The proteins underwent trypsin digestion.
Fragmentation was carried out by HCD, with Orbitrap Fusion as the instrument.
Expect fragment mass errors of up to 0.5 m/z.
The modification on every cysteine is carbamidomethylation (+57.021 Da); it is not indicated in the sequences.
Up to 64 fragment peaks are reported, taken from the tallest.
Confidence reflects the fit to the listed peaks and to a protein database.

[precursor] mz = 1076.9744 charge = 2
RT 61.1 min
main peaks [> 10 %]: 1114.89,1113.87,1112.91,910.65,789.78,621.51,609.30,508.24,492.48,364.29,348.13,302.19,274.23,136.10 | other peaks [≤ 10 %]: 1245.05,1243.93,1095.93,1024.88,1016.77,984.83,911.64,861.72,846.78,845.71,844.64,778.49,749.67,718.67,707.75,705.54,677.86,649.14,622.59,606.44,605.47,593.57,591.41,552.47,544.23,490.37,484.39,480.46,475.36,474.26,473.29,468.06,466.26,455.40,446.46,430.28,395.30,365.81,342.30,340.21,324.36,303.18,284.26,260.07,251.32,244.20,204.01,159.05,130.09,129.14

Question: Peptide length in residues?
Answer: Number of residues: 18.

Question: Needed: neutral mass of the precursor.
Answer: 2151.934 Da, where the mass equals 2 times (m/z − 1.00728).

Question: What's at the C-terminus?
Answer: Lysine, written K.

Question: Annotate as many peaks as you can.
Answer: 364.29 (y3 +GCK); 492.48 (y4 +Q); 605.47 (y5 +I); 718.67 (y6 +L); 789.78 (y7 +A); 1112.91 (y10 +PPE); 1243.93 (y11 +M); 302.19 (b2 +DW); 552.47 (b4 +YS); 910.65 (b7 +DNE); 1095.93 (y10-NH3); 284.26 (b2-H2O); 274.23 (a2); 136.10 (imm(Y)); 159.05 (imm(W)); 606.44 (y5 iso1); 911.64 (b7 iso1); 1113.87 (y10 iso1); 1245.05 (y11 iso1)

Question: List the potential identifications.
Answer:
1. DWYSDNEMPPEALIQGCK - 99%

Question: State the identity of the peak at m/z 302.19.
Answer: The peak at m/z 302.19 belongs to b2, i.e. the first 2 residues (DW), charge 1+.